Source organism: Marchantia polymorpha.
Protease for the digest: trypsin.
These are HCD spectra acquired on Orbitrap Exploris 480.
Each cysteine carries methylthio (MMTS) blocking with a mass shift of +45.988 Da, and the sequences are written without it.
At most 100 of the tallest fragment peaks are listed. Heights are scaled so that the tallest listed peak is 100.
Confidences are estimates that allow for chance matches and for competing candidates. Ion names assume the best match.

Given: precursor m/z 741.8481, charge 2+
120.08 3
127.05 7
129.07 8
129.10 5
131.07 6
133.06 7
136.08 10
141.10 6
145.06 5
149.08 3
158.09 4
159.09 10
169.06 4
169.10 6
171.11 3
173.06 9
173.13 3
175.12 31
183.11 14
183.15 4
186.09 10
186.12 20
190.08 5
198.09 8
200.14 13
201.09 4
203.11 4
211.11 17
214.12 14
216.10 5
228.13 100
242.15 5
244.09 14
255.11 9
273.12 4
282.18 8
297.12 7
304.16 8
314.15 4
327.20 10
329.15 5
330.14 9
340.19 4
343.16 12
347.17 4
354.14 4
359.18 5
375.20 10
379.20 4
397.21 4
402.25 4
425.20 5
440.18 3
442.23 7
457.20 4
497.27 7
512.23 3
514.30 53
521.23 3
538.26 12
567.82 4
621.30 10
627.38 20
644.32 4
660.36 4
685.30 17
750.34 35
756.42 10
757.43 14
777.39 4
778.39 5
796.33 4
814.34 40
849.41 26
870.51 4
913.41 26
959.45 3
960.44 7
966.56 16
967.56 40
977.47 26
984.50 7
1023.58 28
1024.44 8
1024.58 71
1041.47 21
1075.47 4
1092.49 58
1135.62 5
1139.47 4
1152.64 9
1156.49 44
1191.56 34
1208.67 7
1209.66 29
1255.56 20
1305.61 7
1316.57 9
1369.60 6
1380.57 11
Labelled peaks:
* 175.12 = y1 +R
* 304.16 = y2 +E
* 375.20 = y3 +A
* 538.26 = y4 +Y
* 685.30 = y5 +M(ox)
* 814.34 = y6 +E
* 913.41 = y7 +V
* 457.20 = y7²⁺
* 1041.47 = y8 +Q
* 521.23 = y8²⁺
* 1156.49 = y9 +D
* 1255.56 = y10 +V
* 1369.60 = y11 +N
* 228.13 = b2 +IN
* 327.20 = b3 +V
* 442.23 = b4 +D
* 158.09 = y1-NH3
* 621.30 = y5-CH4SO
* 750.34 = y6-CH4SO
* 796.33 = y6-H2O
* 849.41 = y7-CH4SO
* 977.47 = y8-CH4SO
* 1024.44 = y8-NH3
* 512.23 = y8-H2O²⁺
* 1092.49 = y9-CH4SO
* 1139.47 = y9-NH3
* 1191.56 = y10-CH4SO
* 1305.61 = y11-CH4SO
* 211.11 = b2-NH3
* 425.20 = b4-NH3
* 200.14 = a2
* 329.15 = int NVD
* 343.16 = int VDQ
* 136.08 = imm. Y
Suggested sequence: INVDQVEM(ox)YAER
Probability correct: 99%
Monoisotopic mass: 1481.6820 Da | Error: -0.3 ppm | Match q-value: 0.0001 | Source protein: Uncharacterized protein (AXG93_399s1250, A0A176WL04) | Location: 1995-2006 | Taxon: Marchantia polymorpha